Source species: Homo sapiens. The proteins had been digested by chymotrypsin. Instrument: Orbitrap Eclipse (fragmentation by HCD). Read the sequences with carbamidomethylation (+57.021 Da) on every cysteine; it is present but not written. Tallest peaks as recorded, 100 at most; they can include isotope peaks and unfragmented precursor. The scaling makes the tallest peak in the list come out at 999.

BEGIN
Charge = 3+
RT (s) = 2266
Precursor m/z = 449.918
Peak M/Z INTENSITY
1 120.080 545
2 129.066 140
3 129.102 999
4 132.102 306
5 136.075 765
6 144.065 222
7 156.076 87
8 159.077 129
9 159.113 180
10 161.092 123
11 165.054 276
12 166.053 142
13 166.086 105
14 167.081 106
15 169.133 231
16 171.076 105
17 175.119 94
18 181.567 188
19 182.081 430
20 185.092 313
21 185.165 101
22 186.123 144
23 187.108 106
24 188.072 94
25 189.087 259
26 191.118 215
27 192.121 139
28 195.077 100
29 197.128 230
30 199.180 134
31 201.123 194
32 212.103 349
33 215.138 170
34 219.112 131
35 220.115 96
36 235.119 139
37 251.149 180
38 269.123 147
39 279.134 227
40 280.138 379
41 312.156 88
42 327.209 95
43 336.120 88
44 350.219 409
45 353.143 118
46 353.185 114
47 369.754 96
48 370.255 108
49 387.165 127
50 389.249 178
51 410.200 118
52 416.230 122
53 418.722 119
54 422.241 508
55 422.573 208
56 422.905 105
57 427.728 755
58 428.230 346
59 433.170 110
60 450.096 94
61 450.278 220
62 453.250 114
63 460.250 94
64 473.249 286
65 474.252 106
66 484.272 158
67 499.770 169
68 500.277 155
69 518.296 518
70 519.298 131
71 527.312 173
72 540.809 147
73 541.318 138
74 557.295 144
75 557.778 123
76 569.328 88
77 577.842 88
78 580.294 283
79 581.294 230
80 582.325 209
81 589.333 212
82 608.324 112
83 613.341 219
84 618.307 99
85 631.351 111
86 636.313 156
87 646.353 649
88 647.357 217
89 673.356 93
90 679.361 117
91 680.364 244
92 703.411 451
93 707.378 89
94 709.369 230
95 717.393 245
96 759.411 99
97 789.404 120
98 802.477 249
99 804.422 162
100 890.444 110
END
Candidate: VLHPPSAGAERTL [99%]
Mods: none | Matched intensity: 20% | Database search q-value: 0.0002 | Protein: Microtubule-associated protein 1S (MAP1S, Q66K74) | Taxon: Homo sapiens
Ions assigned:
y1 132.102
a2 185.165
y3-H2O++ 186.123
y2-H2O 215.138
b3 350.219
y3 389.249
y10++ 499.770
y10++ 13C 500.277
y4 518.296
y4 13C 519.298
y5 589.333
b6-H2O 613.341
b6 631.351
y6 646.353
y6 13C 647.357
y7 717.393
b8 759.411
y8 804.422